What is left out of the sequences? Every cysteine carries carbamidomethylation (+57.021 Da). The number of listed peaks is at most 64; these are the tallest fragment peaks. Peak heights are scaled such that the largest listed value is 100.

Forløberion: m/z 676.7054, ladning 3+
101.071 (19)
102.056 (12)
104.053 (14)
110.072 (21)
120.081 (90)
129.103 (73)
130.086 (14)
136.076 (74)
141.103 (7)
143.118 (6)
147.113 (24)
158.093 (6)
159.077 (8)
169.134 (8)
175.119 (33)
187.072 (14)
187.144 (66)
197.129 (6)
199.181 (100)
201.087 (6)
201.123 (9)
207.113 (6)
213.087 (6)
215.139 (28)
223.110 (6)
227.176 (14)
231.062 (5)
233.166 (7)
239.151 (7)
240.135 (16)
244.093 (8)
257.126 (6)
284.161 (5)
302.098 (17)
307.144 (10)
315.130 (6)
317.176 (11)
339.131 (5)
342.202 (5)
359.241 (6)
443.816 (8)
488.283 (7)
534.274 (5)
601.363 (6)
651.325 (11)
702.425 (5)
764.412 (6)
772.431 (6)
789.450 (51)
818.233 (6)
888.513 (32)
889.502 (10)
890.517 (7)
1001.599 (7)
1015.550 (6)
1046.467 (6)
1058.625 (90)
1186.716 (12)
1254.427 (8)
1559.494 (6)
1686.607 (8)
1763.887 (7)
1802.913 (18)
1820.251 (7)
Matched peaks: y1 (175.119) | y3 (359.241) | y4 (488.283) | y5 (601.363) | y6 (702.425) | y7 (789.450) | y8 (888.513) | y9 (1001.599) | y10 (1058.625) | y11 (1186.716) | b2 (227.176) | b3 (342.202) | y1-NH3 (158.093) | y7-NH3 (772.431) | a2 (199.181) | internal-DAG (244.093) | internal-DDA (302.098) | internal-GEQ (315.130) | imm(Q) (101.071) | imm(E) (102.056)
Proposed sequence: LIDDAGEQKGIVSTLEALR (99%)
Mods: none
Formula: C87H150N24O31
Intensity explained: 40%
Backbone bonds with an ion: 12 of 18
Protein match: Translation initiation factor IF-3 (infC, A0AA87NQV2)
Neutral mass: 2027.094 Da
Residues whose order the peaks leave open: D4-Q8, A17-L18

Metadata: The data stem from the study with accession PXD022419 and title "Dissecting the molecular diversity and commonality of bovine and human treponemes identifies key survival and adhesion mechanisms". Protease: trypsin. Instrument = Q Exactive.